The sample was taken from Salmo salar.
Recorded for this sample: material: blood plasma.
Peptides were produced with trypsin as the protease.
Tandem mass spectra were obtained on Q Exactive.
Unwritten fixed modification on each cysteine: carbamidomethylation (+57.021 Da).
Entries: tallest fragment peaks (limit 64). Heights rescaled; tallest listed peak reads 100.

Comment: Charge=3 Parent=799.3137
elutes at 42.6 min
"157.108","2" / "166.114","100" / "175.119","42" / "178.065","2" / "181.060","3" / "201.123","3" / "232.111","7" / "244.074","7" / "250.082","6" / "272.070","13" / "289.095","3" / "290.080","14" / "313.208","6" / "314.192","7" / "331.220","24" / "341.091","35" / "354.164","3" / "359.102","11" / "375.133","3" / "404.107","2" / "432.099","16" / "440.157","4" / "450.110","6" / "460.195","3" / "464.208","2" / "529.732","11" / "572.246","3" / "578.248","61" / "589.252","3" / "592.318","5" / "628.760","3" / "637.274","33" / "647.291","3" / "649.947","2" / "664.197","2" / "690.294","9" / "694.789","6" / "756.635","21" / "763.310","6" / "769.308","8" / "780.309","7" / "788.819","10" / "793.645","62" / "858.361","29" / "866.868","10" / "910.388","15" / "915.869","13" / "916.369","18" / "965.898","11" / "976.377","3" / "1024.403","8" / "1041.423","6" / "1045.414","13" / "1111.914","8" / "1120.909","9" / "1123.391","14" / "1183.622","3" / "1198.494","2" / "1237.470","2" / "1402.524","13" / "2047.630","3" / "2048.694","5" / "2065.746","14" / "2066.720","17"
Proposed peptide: ECCVDGMRDNTMGYTCDRR, probability 99%
Chemical formula: C90H146N32O35S5
Calculated mass: 2394.9232 Da
Error: -1.6 ppm
Matched intensity: 62%
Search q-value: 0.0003
Order not fixed by the main ion series: E1-C2, V4-D5, G6-R8, N10-T11, G13-Y14, T15-D17
Marked peaks:
175.119	y1
331.220	y2
166.114	y2²⁺
354.164	y5²⁺
464.208	y7²⁺
529.732	y8²⁺
637.274	y10²⁺
694.789	y11²⁺
866.868	y14²⁺
290.080	b2
450.110	b3
664.197	b5
1123.391	b9
157.108	y1-H2O
313.208	y2-H2O
314.192	y2-NH3
589.252	y4-NH3
690.294	y5-NH3
910.388	y7-NH3
1041.423	y8-NH3
628.760	y10-NH3²⁺
858.361	y14-NH3²⁺
915.869	y15-NH3²⁺
1045.414	y17-NH3²⁺
272.070	b2-H2O
432.099	b3-H2O
2048.694	b17-NH3
793.645	precursor-NH3³⁺
375.133	internal CVD
460.195	internal DGMR
916.369	y15-NH3²⁺ M+1